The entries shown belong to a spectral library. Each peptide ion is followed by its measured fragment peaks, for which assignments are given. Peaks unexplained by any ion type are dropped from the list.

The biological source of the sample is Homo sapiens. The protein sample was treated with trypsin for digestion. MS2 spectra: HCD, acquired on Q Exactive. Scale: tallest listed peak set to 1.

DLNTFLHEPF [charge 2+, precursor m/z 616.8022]
(102.056,0.06) (E immonium)
(110.072,0.11) (H immonium)
(120.081,0.30) (F immonium)
(166.086,0.09) (y1)
(201.124,1.00) (a2)
(229.119,0.19) (b2)
(263.139,0.23) (y2)
(343.162,0.05) (b3)
(380.192,0.16) (LHE internal)
(398.219,0.05) (FLH internal)
(426.198,0.04) (b4-H2O)
(499.268,0.06) (TFLH internal)
(527.261,0.09) (FLHE internal)
(529.242,0.04) (y4)
(1004.484,0.04) (y8)
Est. probability: 0.98

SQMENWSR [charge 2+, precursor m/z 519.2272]
(101.072,0.03) (Q immonium)
(104.053,0.05) (M immonium)
(158.093,0.03) (y1-NH3)
(159.092,0.02) (W immonium)
(175.119,0.12) (y1)
(199.071,0.12) (b2-NH3)
(216.098,0.47) (b2)
(245.125,0.03) (y2-NH3)
(261.091,0.03) (ME internal)
(262.151,0.08) (y2)
(301.129,0.02) (NW internal)
(330.111,0.02) (b3-NH3)
(347.138,0.04) (b3)
(375.134,0.06) (MEN internal)
(431.203,0.04) (y3-NH3)
(448.232,0.09) (y3)
(466.707,0.05) (y7-H2O^2+)
(545.249,0.05) (y4-NH3)
(562.274,0.24) (y4)
(673.304,0.05) (y5-H2O)
(674.289,0.02) (y5-NH3)
(691.316,0.31) (y5)
(804.347,0.05) (y6-H2O)
(805.331,0.03) (y6-NH3)
(822.357,1.00) (y6)
(933.392,0.15) (y7-NH3)
Est. probability: 0.99

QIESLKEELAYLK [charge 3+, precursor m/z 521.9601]
(101.071,0.21) (a1)
(102.055,0.32) (E immonium)
(129.102,1.00) (y1-H2O)
(130.086,0.26) (y1-NH3)
(136.076,0.64) (Y immonium)
(147.113,0.52) (y1)
(173.129,0.24) (SL-CO internal)
(199.071,0.08) (ES-H2O internal)
(201.124,0.17) (SL internal)
(214.155,0.12) (a2)
(217.082,0.07) (ES internal)
(224.140,0.10) (b2-H2O)
(225.124,0.21) (b2-NH3)
(242.150,0.09) (b2)
(260.197,0.24) (y2)
(423.261,0.24) (y3)
(440.214,0.16) (b4-H2O)
(441.201,0.07) (b4-NH3)
(494.298,0.25) (y4)
(497.286,0.12) (y8^2+)
(515.957,0.18) (p-H2O^3+)
(553.301,0.09) (b5-H2O)
(562.302,0.08) (b10-H2O^2+)
(597.342,0.09) (y10^2+)
(607.381,0.17) (y5)
(652.858,0.18) (y11-H2O^2+)
(661.867,0.10) (y11^2+)
(736.424,0.15) (y6)
(847.452,0.10) (y7-H2O)
(865.466,0.28) (y7)
(993.562,0.13) (y8)
Est. probability: 0.99

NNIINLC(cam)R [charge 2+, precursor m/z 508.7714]
(175.119,0.35) (y1)
(201.098,0.06) (a2)
(212.067,0.25) (b2-NH3)
(229.093,0.59) (b2)
(318.123,0.11) (y2-NH3)
(325.151,0.09) (b3-NH3)
(335.150,0.09) (y2)
(342.177,0.13) (b3)
(431.210,0.06) (y3-NH3)
(448.234,0.15) (y3)
(562.277,0.61) (y4)
(675.361,1.00) (y5)
(788.447,0.38) (y6)
(885.462,0.06) (y7-NH3)
Est. probability: 0.99